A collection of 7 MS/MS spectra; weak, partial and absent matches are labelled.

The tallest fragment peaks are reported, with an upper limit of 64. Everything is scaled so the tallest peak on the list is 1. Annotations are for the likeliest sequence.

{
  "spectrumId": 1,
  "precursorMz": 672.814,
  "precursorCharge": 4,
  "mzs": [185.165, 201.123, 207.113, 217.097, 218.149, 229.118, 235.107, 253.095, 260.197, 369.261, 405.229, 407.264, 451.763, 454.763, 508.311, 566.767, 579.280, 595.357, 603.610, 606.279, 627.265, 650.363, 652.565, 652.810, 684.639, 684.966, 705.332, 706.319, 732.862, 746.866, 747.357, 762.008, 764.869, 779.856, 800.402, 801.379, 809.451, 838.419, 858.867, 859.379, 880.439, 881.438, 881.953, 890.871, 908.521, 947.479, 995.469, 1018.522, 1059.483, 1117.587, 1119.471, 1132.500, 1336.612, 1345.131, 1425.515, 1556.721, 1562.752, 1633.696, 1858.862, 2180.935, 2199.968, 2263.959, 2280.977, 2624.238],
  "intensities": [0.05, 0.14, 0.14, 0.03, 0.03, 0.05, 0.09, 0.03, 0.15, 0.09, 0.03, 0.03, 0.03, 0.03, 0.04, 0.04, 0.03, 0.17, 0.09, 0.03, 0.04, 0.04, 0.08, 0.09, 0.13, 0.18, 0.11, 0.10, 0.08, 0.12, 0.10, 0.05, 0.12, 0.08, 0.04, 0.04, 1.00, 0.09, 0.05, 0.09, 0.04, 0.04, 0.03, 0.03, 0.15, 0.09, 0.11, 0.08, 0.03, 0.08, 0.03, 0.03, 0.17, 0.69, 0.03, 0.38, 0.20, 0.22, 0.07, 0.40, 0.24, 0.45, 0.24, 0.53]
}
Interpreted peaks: -
Candidate: no reliable match

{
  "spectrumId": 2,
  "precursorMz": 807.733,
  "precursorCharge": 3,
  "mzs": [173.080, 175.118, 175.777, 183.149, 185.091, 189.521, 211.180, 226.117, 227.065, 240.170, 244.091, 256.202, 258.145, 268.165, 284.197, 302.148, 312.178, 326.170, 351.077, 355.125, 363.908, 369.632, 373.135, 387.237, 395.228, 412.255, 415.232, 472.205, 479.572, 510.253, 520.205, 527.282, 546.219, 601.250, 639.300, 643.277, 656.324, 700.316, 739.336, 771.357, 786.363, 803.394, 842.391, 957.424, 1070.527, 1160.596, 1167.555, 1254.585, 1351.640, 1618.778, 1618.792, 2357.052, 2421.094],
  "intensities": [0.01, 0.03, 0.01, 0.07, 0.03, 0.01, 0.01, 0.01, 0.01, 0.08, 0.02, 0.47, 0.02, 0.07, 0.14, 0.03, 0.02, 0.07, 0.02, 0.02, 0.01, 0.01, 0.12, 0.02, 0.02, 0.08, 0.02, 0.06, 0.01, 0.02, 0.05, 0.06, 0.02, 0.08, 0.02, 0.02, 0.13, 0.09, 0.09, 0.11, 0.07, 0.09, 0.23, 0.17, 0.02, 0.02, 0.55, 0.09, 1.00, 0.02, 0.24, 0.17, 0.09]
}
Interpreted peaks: 1351.640 (y12), 1167.555 (y10), 256.202 (a2), 1618.792 (y15), 842.391 (y7), 957.424 (y8), 284.197 (b2), 656.324 (b5), 373.135 (internal-QDE), 771.357 (y6), 1254.585 (y11), 803.394 (b6), 700.316 (y5), 601.250 (y4), 412.255 (b3), 268.165 (internal-PGI), 786.363 (b6-17), 326.170 (internal-PLD), 527.282 (b4), 472.205 (y3), 520.205 (internal-QDEF), 175.118 (y1), 302.148 (internal-FPG), 185.091 (internal-PS), 244.091 (internal-QD), 415.232 (internal-FPGI), 355.125 (internal-QDE-18), 510.253 (b4-17), 395.228 (b3-17), 639.300 (b5-17), 312.178 (y2)
Candidate: (cam)-LLQDEFPGIPSPLDAAVEC(cam)HR (confidence 0.65)

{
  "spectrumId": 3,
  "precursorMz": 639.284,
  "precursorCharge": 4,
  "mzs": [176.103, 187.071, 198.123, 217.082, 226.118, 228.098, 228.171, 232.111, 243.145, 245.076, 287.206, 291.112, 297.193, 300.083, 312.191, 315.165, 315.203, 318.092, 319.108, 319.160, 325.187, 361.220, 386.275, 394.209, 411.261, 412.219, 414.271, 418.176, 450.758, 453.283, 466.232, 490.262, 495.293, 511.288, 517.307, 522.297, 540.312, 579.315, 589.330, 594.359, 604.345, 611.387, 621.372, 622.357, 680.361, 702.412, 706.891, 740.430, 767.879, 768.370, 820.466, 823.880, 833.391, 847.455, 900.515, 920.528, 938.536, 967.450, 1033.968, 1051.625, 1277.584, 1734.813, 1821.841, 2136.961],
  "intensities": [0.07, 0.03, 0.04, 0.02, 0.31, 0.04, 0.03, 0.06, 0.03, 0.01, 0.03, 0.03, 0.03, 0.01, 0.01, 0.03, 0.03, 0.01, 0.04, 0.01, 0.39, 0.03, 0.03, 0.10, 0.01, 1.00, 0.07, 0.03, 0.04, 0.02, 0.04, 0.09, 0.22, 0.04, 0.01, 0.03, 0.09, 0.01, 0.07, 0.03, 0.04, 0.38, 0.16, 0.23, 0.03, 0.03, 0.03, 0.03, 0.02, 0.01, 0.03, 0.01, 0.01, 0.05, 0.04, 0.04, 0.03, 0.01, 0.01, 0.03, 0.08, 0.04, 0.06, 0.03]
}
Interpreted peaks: 1821.841 (y16), 319.108 (b2), 466.232 (y4), 1734.813 (y15), 680.361 (y6), 291.112 (a2), 418.176 (b3), 2136.961 (y19), 767.879 (y13^2), 319.160 (y3), 579.315 (y5), 823.880 (y14-17^2), 967.450 (y17-17^2)
Candidate: (cam)-TC(cam)VADESAENC(cam)DKSLHTLFGDK (confidence 0.40)

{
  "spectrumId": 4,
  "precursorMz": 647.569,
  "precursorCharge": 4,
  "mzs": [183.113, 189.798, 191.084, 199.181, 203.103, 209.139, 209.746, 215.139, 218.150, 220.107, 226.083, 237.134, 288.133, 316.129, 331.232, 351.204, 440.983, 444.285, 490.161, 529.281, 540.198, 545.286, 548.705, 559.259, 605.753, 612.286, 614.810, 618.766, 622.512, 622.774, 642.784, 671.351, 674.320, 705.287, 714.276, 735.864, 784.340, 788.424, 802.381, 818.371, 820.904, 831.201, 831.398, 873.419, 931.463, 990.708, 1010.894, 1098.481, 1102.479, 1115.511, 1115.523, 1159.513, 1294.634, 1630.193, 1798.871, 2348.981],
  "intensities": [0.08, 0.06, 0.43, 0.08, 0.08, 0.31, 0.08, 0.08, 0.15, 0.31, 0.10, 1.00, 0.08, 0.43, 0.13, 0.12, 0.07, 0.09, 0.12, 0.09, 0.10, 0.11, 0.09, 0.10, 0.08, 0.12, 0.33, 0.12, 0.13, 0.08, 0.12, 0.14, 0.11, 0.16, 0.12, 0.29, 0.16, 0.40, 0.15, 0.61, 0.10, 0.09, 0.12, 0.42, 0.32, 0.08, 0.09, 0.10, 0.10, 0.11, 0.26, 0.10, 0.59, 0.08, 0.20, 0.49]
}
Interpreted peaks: 818.371 (b8), 191.084 (a2), 873.419 (y7), 614.810 (y10^2), 931.463 (b9), 735.864 (y12^2), 1115.523 (y9), 705.287 (b7), 802.381 (y6), 671.351 (y11^2), 351.204 (y3), 545.286 (y4), 674.320 (y5), 1098.481 (y9-17)
Candidate: SMGGKEDLIWELLNQAQEH(cam)FGK (confidence 0.70)

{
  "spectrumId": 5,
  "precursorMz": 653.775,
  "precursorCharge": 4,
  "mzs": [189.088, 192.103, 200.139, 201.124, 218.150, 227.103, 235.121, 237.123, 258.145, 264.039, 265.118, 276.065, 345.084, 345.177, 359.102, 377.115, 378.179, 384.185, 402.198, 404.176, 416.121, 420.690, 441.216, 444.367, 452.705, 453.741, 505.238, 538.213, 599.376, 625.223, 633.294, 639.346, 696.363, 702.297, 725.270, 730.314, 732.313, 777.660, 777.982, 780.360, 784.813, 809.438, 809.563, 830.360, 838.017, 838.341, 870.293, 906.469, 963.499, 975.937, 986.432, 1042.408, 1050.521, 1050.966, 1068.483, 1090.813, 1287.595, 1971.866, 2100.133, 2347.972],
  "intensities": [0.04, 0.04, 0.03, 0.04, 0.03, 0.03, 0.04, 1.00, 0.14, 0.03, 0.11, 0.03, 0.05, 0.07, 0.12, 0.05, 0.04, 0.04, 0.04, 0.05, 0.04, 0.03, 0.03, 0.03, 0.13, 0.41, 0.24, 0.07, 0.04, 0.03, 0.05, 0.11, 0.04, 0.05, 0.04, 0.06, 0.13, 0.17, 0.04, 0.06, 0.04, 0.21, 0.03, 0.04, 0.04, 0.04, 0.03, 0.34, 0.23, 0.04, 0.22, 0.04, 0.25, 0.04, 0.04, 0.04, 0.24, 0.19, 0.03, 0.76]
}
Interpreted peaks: 237.123 (a2), 2347.972 (y19), 505.238 (y4), 986.432 (y16^2), 1971.866 (y16), 258.145 (internal-EK), 359.102 (internal-C(cam)SE-18), 265.118 (b2), 780.360 (y6), 633.294 (y5), 702.297 (y11^2), 377.115 (internal-C(cam)SE), 1050.966 (y17^2), 227.103 (internal-EP)
Candidate: TYC(cam)SEPEKVDKDNEDFQESNR plus a sodium ion in place of a proton (+21.982 Da), site not determined (confidence 0.40)

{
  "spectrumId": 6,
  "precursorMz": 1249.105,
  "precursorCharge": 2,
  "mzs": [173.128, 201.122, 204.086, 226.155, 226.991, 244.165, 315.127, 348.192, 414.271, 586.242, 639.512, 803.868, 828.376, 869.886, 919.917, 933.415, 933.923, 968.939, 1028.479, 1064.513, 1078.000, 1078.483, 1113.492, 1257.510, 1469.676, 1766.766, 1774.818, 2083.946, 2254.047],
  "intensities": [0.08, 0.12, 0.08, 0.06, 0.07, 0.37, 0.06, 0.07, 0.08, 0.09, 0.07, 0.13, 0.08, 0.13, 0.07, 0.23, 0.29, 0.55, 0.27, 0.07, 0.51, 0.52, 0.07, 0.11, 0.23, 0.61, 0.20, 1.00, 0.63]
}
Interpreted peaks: 2083.946 (b18), 2254.047 (b20), 1766.766 (b15), 968.939 (b17^2), 1078.000 (b19^2), 244.165 (y2), 933.923 (b16^2 isotope), 933.415 (b16^2), 1469.676 (b13), 803.868 (b14^2), 201.122 (b2), 1257.510 (b11), 586.242 (b5), 828.376 (b7), 173.128 (a2), 414.271 (y4), 348.192 (b3), 226.155 (y2-18), 315.127 (internal-AEN)
Candidate: SLFTDLEAENDVLHC(cam)VAFAVPK plus a sodium ion in place of a proton (+21.982 Da), site not determined (confidence 0.90)

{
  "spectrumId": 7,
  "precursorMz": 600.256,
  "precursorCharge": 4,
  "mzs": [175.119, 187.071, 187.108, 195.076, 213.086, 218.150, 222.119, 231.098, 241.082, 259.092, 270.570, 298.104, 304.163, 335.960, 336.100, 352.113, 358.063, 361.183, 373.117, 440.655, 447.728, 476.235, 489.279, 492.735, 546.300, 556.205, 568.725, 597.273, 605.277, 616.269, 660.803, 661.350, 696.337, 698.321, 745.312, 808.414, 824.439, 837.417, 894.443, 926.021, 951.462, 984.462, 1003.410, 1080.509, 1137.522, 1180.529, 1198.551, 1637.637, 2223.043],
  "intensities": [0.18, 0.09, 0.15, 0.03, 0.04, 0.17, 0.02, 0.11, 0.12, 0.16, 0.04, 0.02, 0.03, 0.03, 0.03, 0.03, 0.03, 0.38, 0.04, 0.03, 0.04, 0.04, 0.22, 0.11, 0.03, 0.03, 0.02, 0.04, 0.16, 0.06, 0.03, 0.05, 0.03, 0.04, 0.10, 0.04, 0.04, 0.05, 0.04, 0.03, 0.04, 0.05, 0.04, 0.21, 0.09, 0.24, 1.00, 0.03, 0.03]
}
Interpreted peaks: 361.183 (y3), 1080.509 (y8), 175.119 (y1), 745.312 (b6), 1137.522 (y9), 616.269 (b5), 837.417 (y6), 951.462 (y7), 1003.410 (b8), 698.321 (y11^2), 476.235 (y7^2), 304.163 (y2), 546.300 (y4)
Candidate: SQREDEEEEEGENYQK(cam)GER (confidence 0.35); or SQREDEEEE(cam)EGENYQKGER (confidence 0.30)
Same sequence; the site is what is uncertain.

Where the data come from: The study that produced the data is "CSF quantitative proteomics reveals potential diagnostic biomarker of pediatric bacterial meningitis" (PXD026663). The sample originates from Homo sapiens. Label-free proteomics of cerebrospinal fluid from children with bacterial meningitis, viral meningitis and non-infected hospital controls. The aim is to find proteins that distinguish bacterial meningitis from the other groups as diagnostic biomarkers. CSF 50 ul, RapigestSF denaturation, DTT reduction, IAM alkylation, overnight trypsin digestion, desalting; nanoLC (EASY-nLC 1000) Q Exactive Plus, 120 min gradient, DDA HCD. Digestion protease: trypsin. The peak lists were processed by MaxQuant, which moves fragments of known charge to their 1+ m/z.